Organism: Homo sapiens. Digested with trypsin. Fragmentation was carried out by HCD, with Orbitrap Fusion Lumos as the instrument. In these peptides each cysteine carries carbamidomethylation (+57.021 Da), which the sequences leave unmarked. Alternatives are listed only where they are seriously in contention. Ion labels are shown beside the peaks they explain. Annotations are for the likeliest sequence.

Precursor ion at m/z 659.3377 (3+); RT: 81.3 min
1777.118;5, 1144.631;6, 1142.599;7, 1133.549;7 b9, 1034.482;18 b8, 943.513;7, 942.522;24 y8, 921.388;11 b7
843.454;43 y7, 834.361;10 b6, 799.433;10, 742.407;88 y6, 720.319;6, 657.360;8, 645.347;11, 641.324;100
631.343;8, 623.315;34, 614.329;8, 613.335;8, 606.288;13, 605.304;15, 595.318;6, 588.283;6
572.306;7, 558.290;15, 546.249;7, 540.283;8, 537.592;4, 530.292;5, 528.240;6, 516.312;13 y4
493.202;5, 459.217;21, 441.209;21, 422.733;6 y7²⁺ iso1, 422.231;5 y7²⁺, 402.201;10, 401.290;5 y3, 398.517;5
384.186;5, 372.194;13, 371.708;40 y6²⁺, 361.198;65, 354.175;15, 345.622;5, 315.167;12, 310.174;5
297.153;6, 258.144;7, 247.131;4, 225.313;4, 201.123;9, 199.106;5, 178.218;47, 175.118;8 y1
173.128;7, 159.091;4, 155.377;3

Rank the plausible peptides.
FDDDK[GG]VSIVTPEDILR
Reliability: 0.99

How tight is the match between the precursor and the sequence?
m/z calculated: 659.3372. Resulting error: +0.7 ppm.

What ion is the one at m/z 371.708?
m/z 371.708, ion y6²⁺, the last 6 residues (PEDILR), charge 2+.

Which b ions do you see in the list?
b6, b7, b8 and b9.

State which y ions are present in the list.
y1, y3, y4, y6, y7 and y8.